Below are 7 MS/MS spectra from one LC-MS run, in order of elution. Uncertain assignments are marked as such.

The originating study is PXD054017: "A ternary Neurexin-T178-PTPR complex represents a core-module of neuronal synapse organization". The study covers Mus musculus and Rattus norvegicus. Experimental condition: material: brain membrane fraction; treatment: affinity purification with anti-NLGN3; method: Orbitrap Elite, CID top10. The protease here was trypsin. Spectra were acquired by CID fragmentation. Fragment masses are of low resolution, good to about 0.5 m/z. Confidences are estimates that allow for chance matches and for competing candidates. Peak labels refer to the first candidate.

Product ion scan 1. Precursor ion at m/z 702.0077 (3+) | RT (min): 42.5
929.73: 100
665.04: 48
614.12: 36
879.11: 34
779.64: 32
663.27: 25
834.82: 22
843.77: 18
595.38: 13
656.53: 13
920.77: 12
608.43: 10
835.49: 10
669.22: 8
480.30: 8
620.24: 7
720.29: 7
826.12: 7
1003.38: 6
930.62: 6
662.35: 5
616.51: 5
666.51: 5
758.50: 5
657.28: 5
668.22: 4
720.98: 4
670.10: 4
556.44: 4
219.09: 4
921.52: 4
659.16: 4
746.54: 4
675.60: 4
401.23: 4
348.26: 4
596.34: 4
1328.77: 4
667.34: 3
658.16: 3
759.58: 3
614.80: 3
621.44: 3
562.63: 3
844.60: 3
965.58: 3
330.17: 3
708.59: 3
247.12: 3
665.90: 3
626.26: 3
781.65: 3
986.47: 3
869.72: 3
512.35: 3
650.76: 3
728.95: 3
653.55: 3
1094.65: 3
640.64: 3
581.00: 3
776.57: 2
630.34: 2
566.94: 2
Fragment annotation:
mz,ion
219.09,a2
247.12,b2
330.17,b3-H2O
348.26,b3
401.23,b4-H2O
480.30,y4
595.38,y5
596.34,y5 13C
614.12,y16-H2O 3+
616.51,y10 2+
630.34,b6-H2O
663.27,y17-H2O 3+
665.04,y11 2+
669.22,y17 3+
728.95,y12 2+
776.57,b7
779.64,y13 2+
834.82,y14-H2O 2+ or y14-NH3 2+
843.77,y14 2+
879.11,y15 2+
920.77,y16-H2O 2+ or y16-NH3 2+
929.73,y16 2+
1094.65,y9
1328.77,y11
Likeliest peptide: VFTAQTQPHEEQLN(+0.98)GTFR [98%]
Error: -0.4 ppm

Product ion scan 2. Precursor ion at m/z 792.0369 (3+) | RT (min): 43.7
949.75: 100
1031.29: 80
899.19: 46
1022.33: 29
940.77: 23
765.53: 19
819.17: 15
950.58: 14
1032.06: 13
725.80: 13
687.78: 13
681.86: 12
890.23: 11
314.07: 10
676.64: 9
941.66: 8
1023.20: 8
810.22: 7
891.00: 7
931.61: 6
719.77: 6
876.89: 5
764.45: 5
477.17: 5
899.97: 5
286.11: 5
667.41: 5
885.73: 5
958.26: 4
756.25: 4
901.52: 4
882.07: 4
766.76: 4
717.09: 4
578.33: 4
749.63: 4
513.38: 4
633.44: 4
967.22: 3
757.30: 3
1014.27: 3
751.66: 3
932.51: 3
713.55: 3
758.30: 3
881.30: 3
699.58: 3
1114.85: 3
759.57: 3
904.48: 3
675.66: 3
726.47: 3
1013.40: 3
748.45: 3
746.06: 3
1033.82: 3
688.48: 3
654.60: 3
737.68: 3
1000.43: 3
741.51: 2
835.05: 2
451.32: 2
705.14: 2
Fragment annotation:
mz,ion
286.11,a3
314.07,b3
477.17,b4
513.38,y4
578.33,b5
676.64,y11 2+
681.86,y17-H2O 3+
687.78,y17 3+
725.80,y12 2+
764.45,y6
819.17,y14 2+
890.23,y15-H2O 2+ or y15-NH3 2+
899.19,y15 2+
901.52,y7
940.77,y16-H2O 2+ or y16-NH3 2+
949.75,y16 2+
1022.33,y17-H2O 2+ or y17-NH3 2+
1031.29,y17 2+
Likeliest peptide: (+27.99)-GDIYTC(+57.02)SVVHEALHNHHTQK [80%]

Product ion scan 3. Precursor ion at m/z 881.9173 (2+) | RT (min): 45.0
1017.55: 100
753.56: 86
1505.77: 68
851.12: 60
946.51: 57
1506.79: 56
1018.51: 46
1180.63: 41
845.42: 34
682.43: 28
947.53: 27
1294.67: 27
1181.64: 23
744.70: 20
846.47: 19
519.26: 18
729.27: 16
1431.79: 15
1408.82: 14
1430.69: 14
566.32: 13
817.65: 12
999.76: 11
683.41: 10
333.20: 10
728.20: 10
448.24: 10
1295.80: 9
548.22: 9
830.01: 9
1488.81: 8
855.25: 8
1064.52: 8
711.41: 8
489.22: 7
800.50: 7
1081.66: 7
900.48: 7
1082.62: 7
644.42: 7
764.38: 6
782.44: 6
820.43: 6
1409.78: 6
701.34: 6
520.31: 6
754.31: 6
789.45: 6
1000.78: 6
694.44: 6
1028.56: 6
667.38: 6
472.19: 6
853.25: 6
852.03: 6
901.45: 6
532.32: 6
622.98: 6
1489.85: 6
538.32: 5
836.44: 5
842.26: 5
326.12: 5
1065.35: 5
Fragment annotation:
mz,ion
333.20,y3
448.24,y4
519.26,y5
520.31,y5 13C
566.32,b5-NH3
682.43,y6
683.41,y6 13C
729.27,b6-NH3
753.56,y13 2+
789.45,a7
800.50,b7-NH3
817.65,y14 2+
845.42,y7
846.47,y7 13C
900.48,b8-H2O
946.51,y8
947.53,y8 13C
1017.55,y9
1018.51,y9 13C
1064.52,b9-NH3
1065.35,b9-NH3 13C
1081.66,b9
1180.63,y10
1181.64,y10 13C
1294.67,y11
1295.80,y11 13C
1408.82,y12
1409.78,y12 13C
1430.69,b12
1431.79,b12 13C
1488.81,y13-NH3
1489.85,y13-NH3 13C
1505.77,y13
1506.79,y13 13C
Likeliest peptide: (+27.99)-TKPNNYATYYADSVK [45%]; alternatively TK(+27.99)PNNYATYYADSVK [40%]; alternatively T(+27.99)KPNNYATYYADSVK [5%]
Too few site-determining ions to place the modification firmly.

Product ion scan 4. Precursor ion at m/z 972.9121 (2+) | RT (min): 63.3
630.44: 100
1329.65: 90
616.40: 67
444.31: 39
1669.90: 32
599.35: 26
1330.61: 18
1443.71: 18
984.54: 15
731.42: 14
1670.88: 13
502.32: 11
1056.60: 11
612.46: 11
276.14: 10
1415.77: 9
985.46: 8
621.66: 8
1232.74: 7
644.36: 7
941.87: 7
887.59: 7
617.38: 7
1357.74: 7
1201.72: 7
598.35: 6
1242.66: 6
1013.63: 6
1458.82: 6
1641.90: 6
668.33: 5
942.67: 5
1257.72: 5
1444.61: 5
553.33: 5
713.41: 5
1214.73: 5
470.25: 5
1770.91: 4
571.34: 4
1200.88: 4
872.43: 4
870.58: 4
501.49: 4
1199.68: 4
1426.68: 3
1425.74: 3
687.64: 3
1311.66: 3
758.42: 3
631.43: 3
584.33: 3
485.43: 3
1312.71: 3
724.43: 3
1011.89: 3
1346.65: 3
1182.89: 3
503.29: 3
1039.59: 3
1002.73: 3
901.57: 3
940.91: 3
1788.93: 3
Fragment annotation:
mz,ion
276.14,y2
444.31,y7 2+
470.25,b3
485.43,y4-NH3
502.32,y4
503.29,y4 13C
553.33,b4-H2O
571.34,b4
598.35,y5-H2O
599.35,y5-NH3
616.40,y5
617.38,y5 13C
621.66,y10-H2O 2+
630.44,y10 2+
668.33,b5-H2O
713.41,y6-H2O
731.42,y6
870.58,y7-NH3
872.43,b6
887.59,y7
984.54,y8-H2O
985.46,y8-H2O 13C
1056.60,y9-NH3
1214.73,b9
1242.66,y10-NH3
1311.66,b10-H2O
1329.65,b10
1330.61,b10 13C
1357.74,y11-NH3
1425.74,b11-H2O
1426.68,b11-NH3
1443.71,b11
1444.61,b11 13C
1458.82,y12-NH3
1669.90,b13
1670.88,b13 13C
1770.91,b14
Likeliest peptide: (+27.99)-FMYTDWADRDNPETR [90%]
Error: -0.6 ppm

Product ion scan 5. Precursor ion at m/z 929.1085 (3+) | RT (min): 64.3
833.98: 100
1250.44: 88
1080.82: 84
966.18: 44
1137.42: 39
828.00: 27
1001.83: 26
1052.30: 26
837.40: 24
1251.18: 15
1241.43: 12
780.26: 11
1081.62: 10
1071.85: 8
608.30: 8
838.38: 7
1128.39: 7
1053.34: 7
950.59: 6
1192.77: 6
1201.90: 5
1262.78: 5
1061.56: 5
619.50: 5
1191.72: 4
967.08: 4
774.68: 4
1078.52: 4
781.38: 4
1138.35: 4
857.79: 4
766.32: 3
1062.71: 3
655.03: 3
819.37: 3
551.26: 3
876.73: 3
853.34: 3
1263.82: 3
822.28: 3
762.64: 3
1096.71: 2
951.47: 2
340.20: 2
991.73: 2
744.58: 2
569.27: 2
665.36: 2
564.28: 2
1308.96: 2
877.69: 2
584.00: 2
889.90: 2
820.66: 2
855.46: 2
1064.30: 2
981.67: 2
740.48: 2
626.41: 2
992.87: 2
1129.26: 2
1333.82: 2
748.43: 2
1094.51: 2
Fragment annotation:
mz,ion
564.28,y4-H2O
626.41,b7
780.26,y6 or y14-NH3 2+
819.37,y7-H2O
828.00,y23-H2O 3+
833.98,y23 3+
837.40,y7
838.38,y7 13C
855.46,b10
950.59,y8
951.47,y8 13C
966.18,y17 2+
1001.83,y18 2+
1052.30,y19 2+ or b22 2+
1061.56,y9-NH3
1062.71,y9-NH3 13C
1071.85,y20-H2O 2+
1078.52,y9
1080.82,y20 2+
1137.42,y21 2+
1191.72,y10
1201.90,y22 2+
1241.43,y23-H2O 2+
1250.44,y23 2+
1262.78,y11
1263.82,y11 13C
1333.82,y12
Likeliest peptide: GTGAPELGTAPEEELAALQLGPTHHEC(+57.02) [99%]
Error: +0.4 ppm

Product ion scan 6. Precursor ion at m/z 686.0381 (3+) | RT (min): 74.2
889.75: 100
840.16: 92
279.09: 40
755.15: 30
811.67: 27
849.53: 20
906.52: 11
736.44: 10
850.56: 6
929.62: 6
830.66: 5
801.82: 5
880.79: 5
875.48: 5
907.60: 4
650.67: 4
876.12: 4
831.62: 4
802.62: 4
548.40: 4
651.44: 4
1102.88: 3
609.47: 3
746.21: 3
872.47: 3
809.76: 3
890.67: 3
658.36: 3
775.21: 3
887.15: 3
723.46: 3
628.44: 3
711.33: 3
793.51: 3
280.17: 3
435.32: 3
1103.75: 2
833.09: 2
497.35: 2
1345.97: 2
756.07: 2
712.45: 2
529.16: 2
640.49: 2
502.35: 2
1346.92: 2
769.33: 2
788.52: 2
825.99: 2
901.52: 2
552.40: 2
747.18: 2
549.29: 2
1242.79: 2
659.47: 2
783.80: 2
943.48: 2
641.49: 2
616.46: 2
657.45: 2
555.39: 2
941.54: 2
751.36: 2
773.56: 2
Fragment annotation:
mz,ion
279.09,y2
435.32,y4
502.35,b10 2+
548.40,y5
609.47,b12 2+
711.33,y6
736.44,b7
755.15,b14 2+
811.67,b15 2+
840.16,b16 2+
849.53,b8
850.56,b8 13C
889.75,b17 2+
906.52,b9
907.60,b9 13C
Likeliest peptide: VPLPSEILGPVDQYLGVPY [90%]
Error: -0.2 ppm

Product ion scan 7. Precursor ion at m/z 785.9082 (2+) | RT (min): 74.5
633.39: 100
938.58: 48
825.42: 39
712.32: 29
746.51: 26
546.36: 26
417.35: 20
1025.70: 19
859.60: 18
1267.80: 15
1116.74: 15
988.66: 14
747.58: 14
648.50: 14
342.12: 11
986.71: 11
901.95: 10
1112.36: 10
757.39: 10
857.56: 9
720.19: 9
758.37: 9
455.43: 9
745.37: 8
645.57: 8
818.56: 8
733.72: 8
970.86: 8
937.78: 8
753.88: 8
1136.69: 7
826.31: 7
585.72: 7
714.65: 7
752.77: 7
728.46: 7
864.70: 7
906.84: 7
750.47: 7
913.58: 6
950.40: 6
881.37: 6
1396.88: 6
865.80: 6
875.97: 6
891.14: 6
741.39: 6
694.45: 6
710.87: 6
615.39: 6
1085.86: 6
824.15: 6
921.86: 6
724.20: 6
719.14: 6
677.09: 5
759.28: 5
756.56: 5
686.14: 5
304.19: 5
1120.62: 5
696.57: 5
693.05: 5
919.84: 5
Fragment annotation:
mz,ion
304.19,y2
342.12,b3
417.35,y3
455.43,b4
546.36,y4
633.39,y5
694.45,b6-H2O
712.32,b6
728.46,y6-H2O
746.51,y6
747.58,y6 13C
825.42,b7
826.31,b7 13C
859.60,y7
938.58,b8
988.66,y8
1025.70,b9
1116.74,y9
1136.69,b10-H2O
1267.80,b11
1396.88,b12
Likeliest peptide: (+27.99)-NQALQELISELER [90%]
Error: +1.3 ppm